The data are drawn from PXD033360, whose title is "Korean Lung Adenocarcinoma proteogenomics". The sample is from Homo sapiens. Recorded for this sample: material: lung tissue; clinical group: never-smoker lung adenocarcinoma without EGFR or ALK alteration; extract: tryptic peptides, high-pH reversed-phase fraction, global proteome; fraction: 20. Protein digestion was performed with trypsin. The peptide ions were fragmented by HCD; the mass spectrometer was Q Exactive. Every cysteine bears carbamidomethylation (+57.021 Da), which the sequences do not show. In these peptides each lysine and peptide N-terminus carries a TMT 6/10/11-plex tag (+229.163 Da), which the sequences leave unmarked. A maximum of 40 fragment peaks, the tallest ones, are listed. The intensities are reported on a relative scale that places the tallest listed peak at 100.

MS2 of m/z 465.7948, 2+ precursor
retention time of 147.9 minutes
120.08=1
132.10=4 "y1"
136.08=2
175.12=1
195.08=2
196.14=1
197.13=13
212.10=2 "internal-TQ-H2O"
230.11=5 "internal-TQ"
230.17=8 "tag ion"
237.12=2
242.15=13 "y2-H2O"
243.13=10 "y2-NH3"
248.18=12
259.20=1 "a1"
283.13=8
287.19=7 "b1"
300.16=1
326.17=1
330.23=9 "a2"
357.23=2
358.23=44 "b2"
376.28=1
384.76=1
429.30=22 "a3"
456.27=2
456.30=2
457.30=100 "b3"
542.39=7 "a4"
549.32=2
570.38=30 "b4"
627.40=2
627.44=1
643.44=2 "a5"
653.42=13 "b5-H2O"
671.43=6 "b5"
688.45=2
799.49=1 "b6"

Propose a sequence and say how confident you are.
* GAVITQI (high)
* GAVLTQL (very low)

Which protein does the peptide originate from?
Vigilin (HDLBP, Q00341), residues 1072 to 1078; it is shared, with other genes numbering 1.

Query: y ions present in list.
y1.

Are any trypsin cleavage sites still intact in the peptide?
Count: 0.

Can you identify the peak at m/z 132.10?
That peak, m/z 132.10, is y1: the last residue (I), charge 1+.